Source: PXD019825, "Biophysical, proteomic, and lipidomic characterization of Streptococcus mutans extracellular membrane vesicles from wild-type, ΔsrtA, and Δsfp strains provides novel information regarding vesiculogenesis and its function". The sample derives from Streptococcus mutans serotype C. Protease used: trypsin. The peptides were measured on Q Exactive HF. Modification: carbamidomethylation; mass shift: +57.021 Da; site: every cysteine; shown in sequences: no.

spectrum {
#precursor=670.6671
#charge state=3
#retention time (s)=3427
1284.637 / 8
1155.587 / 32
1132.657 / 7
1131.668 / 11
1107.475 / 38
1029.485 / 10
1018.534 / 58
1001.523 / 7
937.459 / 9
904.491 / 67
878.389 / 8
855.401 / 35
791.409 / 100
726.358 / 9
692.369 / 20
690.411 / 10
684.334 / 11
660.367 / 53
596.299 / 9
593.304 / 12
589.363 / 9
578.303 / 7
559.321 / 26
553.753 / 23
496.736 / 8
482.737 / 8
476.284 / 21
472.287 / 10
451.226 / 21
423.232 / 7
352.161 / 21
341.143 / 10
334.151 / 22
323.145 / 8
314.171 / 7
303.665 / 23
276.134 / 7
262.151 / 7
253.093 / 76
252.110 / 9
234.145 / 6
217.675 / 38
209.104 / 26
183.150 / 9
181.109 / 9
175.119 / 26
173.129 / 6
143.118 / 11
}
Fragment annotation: 175.119 y1 +R | 262.151 y2 +S | 472.287 y4 +PL | 559.321 y5 +S | 660.367 y6 +T | 791.409 y7 +M | 904.491 y8 +I | 1018.534 y9 +N | 1155.587 y10 +H | 578.303 y10 2+ | 1284.637 y11 +E | 253.093 b2 +HD | 352.161 b3 +V | 451.226 b4 +V | 726.358 b6 +FQ | 855.401 b7 +E | 496.736 b8 2+ +H | 553.753 b9 2+ +N | 334.151 b3-H2O | 423.232 a4 | 252.110 int HN | 276.134 int FQ | 314.171 int DVV
Call: HDVVFQEHNIMTSPLSR [confident, 99%]
Calculated monoisotopic mass: 2008.9789 Da
Explained intensity: 66%
Bonds covered: 13 of 16
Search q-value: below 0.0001
Protein match: Global transcriptional regulator Spx (spx, Q8DU17)
Residues the ladder does not order: H1-D2, F5-Q6, P14-L15